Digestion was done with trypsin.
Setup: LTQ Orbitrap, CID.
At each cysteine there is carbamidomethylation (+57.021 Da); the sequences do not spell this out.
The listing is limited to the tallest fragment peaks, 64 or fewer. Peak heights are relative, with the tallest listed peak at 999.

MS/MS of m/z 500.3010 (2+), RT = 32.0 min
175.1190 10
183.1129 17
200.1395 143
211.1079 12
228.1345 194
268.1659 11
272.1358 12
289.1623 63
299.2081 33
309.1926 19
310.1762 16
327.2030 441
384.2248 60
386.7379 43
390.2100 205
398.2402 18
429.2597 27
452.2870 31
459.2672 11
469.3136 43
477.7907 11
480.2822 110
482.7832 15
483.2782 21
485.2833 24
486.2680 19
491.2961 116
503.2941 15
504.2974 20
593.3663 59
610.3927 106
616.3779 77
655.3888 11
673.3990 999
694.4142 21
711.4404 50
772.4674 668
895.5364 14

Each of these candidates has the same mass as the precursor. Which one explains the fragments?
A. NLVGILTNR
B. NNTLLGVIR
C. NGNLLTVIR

Best fit: A

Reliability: secure, 99%
Annotated peaks:
  175.1190 y1
  200.1395 a2
  211.1079 b2-NH3
  228.1345 b2
  272.1358 y2-NH3
  289.1623 y2
  299.2081 a3
  309.1926 b3-H2O
  310.1762 b3-NH3
  327.2030 b3
  384.2248 b4
  386.7379 y7++
  390.2100 y3
  480.2822 b5-NH3
  485.2833 y4-H2O
  486.2680 y4-NH3
  491.2961 precursor-H2O++
  503.2941 y4
  593.3663 b6-NH3
  610.3927 b6
  616.3779 y5
  655.3888 y6-H2O
  673.3990 y6
  694.4142 b7-NH3
  711.4404 b7
  772.4674 y7